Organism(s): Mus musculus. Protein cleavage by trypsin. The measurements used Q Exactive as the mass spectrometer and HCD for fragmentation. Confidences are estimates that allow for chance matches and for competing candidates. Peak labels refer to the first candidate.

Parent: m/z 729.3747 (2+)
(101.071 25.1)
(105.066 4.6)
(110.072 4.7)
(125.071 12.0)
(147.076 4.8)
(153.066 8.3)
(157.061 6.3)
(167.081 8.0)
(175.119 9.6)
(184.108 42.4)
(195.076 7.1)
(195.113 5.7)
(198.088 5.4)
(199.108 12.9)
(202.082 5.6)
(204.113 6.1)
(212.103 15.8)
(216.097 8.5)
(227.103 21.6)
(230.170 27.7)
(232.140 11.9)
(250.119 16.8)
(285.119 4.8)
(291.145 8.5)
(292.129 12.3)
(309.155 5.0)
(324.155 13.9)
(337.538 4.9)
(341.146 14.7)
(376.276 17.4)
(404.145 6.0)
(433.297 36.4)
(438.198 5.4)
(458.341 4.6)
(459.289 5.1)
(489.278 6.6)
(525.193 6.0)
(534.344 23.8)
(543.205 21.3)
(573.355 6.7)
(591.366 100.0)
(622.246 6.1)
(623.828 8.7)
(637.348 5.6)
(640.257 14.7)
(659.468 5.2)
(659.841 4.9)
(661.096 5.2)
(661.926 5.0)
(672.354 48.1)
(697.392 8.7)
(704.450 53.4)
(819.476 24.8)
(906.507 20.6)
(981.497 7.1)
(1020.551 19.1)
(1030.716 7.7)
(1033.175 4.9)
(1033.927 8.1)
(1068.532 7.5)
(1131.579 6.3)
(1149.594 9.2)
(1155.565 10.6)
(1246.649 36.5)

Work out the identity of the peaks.
376.276 -> y1 +K(+229.16); 433.297 -> y2 +G; 534.344 -> y3 +T; 591.366 -> y4 +G; 704.450 -> y5 +I; 819.476 -> y6 +D; 906.507 -> y7 +S; 1020.551 -> y8 +N; 1149.594 -> y9 +E; 1246.649 -> y10 +P; 623.828 -> y10²⁺; 672.354 -> y11²⁺ +P; 212.103 -> b2 +NP; 309.155 -> b3 +P; 438.198 -> b4 +E; 573.355 -> y4-H2O; 1131.579 -> y9-H2O; 195.076 -> b2-NH3; 291.145 -> b3-H2O; 292.129 -> b3-NH3; 622.246 -> b6-NH3; 184.108 -> a2; 195.113 -> int(PP); 198.088 -> int(GTG-H2O); 199.108 -> int(PE-CO); 202.082 -> int(NS); 216.097 -> int(GTG); 227.103 -> int(PE); 324.155 -> int(PPE); 341.146 -> int(PEN); 543.205 -> int(PENSD); 640.257 -> int(PPENSD); 230.170 -> cleaved tag

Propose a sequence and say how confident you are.
NPPENSDIGTGK(+229.16)
Conf.: 99%

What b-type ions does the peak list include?
b2, b3 and b4.

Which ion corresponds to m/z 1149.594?
m/z 1149.594 corresponds to y9, i.e. the last 9 residues (ENSDIGTGK), charge 1+.